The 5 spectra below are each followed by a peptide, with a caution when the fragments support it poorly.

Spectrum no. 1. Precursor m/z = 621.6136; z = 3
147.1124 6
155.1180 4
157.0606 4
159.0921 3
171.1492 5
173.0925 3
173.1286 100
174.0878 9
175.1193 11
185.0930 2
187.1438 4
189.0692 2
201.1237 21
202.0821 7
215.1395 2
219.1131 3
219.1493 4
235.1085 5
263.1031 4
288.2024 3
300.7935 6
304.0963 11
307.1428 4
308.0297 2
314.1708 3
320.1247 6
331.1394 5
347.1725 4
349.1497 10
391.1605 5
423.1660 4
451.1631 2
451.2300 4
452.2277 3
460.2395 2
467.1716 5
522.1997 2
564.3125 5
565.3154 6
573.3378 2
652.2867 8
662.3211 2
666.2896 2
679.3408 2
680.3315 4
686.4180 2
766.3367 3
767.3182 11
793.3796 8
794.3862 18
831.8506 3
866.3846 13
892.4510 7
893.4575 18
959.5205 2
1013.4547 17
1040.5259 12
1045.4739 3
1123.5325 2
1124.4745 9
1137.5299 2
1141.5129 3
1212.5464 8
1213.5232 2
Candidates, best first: {"TVMGDFAQFVDK(+57.02)C(+57.02)C(+57.02)K": "high, 90%"}
PTMs: carbamidomethylation on K12, carbamidomethylation on C13 and carbamidomethylation on C14 | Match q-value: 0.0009 | From protein: Albumin (Alb, P02770) | Measured neutral mass: 1861.819 Da | Order not shown by the fragments: T1-V2, G4-F6
Interpreted peaks:
  147.1124 y1
  307.1428 y2
  467.1716 y3
  652.2867 y4
  767.3182 y5
  866.3846 y6
  1013.4547 y7
  1141.5129 y8
  1212.5464 y9
  766.3367 y12²⁺
  831.8506 y13²⁺
  201.1237 b2
  1124.4745 y8-NH3
  173.1286 a2
  189.0692 int MG
  219.1131 int FA
  235.1085 int DF-CO
  263.1031 int DF
  304.0963 int MGD
  320.1247 int GDF
  347.1725 int FAQ
  391.1605 int GDFA
  451.1631 int MGDF

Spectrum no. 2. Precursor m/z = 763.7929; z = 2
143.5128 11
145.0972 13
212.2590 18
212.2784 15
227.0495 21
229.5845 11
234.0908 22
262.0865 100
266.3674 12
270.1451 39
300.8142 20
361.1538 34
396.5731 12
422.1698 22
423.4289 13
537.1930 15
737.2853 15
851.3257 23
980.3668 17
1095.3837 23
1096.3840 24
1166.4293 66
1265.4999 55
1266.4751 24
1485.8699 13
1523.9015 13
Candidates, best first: {"TC(+57.02)VADENAEN(+0.98)C(+57.02)DK": "very high, 98%"}
PTMs: carbamidomethylation on C2, deamidation on N10 and carbamidomethylation on C11 | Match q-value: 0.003 | From protein: Albumin (Alb, P02770) | Measured neutral mass: 1525.571 Da | Order not shown by the fragments: T1-C2, A8-E9, C11-K13
Interpreted peaks:
  422.1698 y3
  537.1930 y4
  737.2853 y6
  851.3257 y7
  980.3668 y8
  1095.3837 y9
  1166.4293 y10
  1265.4999 y11
  262.0865 b2
  361.1538 b3
  234.0908 a2
  1096.3840 y9 iso1

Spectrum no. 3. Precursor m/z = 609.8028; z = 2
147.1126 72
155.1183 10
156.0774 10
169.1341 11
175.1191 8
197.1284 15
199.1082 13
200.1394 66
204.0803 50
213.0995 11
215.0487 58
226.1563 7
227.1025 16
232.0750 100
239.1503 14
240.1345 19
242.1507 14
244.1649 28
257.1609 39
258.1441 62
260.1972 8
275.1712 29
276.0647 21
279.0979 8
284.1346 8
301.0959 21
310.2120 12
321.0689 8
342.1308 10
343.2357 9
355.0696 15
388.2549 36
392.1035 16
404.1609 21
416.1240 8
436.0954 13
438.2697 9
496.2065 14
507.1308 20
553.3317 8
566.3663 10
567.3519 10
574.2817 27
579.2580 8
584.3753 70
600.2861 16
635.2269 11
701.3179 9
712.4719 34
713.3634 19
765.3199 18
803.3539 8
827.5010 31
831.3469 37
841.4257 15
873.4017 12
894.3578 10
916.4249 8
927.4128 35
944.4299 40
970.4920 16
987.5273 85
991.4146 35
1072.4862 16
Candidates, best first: {"AC(+57.02)C(+57.02)DKPVLQK": "very high, 99%"}
PTMs: carbamidomethylation on C2 and carbamidomethylation on C3 | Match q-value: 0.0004 | From protein: Albumin (Alb, P02770) | Measured neutral mass: 1217.591 Da | Order not shown by the fragments: P6-V7
Interpreted peaks:
  147.1126 y1
  275.1712 y2
  388.2549 y3
  584.3753 y5
  712.4719 y6
  827.5010 y7
  987.5273 y8
  574.2817 y9²⁺
  232.0750 b2
  392.1035 b3
  507.1308 b4
  635.2269 b5
  831.3469 b7
  944.4299 b8
  1072.4862 b9
  257.1609 y2-H2O
  258.1441 y2-NH3
  567.3519 y5-NH3
  970.4920 y8-NH3
  927.4128 b8-NH3
  204.0803 a2
  803.3539 a7
  169.1341 int PV-CO
  197.1284 int PV
  226.1563 int KP
  242.1507 int LQ
  276.0647 int C(+57.02)D
  310.2120 int PVL
  321.0689 int C(+57.02)C(+57.02)
  404.1609 int C(+57.02)DK
  436.0954 int C(+57.02)C(+57.02)D
  438.2697 int PVLQ

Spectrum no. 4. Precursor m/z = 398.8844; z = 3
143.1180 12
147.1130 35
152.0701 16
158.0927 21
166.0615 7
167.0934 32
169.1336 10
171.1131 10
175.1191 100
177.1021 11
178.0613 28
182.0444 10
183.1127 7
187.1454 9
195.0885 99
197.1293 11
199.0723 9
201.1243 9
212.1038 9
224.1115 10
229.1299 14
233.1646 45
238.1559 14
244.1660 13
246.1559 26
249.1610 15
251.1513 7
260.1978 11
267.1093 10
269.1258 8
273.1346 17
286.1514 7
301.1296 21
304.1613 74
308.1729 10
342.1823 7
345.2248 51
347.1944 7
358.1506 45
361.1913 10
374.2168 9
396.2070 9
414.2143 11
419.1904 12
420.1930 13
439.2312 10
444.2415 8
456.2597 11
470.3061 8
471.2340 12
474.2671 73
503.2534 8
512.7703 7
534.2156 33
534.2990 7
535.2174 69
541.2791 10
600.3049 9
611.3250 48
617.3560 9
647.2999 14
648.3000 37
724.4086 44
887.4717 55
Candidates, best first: {"LGHYLHEVAR": "very high, 99%"}
PTMs: none | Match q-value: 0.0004 | From protein: Albumin (Alb, P02770) | Measured neutral mass: 1193.631 Da | Order not shown by the fragments: none
Interpreted peaks:
  175.1191 y1
  246.1559 y2
  345.2248 y3
  474.2671 y4
  611.3250 y5
  724.4086 y6
  887.4717 y7
  444.2415 y7²⁺
  512.7703 y8²⁺
  342.1823 y8³⁺
  541.2791 y9²⁺
  171.1131 b2
  308.1729 b3
  471.2340 b4
  361.1913 b6²⁺
  158.0927 y1-NH3
  229.1299 y2-NH3
  456.2597 y4-H2O
  143.1180 a2
  358.1506 int GHY
  414.2143 int HYL

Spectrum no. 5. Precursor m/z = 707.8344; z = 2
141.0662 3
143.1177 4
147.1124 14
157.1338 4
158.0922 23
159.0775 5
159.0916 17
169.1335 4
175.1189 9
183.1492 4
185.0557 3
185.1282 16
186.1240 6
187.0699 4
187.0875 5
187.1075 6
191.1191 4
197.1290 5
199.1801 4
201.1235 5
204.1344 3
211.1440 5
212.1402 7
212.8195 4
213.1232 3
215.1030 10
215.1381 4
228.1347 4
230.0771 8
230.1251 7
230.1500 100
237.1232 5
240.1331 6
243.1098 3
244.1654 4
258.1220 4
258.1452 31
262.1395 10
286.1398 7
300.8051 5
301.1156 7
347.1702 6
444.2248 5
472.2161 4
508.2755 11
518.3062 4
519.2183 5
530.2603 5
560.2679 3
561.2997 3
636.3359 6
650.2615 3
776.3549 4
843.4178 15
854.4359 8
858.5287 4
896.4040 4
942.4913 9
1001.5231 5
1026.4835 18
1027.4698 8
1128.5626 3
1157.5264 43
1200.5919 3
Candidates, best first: {"(+57.02)-TVMGDFAQFVDK": "moderate, 80%"}
Measured neutral mass: 1413.654 Da
Interpreted peaks:
  147.1124 y1
  262.1395 y2
  508.2755 y4
  636.3359 y5
  854.4359 y7
  1026.4835 y9
  1157.5264 y10
  159.0775 b1
  258.1452 b2
  240.1331 b2-H2O
  230.1500 a2
  187.1075 int VD-CO
  215.1030 int VD
  347.1702 int FAQ

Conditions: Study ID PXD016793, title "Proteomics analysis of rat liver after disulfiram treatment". The sample is from Rattus norvegicus. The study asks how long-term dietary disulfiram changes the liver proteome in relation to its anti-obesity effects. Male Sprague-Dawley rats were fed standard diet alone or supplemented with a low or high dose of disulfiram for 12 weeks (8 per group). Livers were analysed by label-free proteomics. The sample: strain: Sprague-Dawley; material: liver; treatment: none (standard diet alone); dose: 0 mg/kg body weight; medium: standard diet; time: 12 weeks. Proteins were cut into peptides with trypsin. Recorded with HCD fragmentation (instrument: Q Exactive).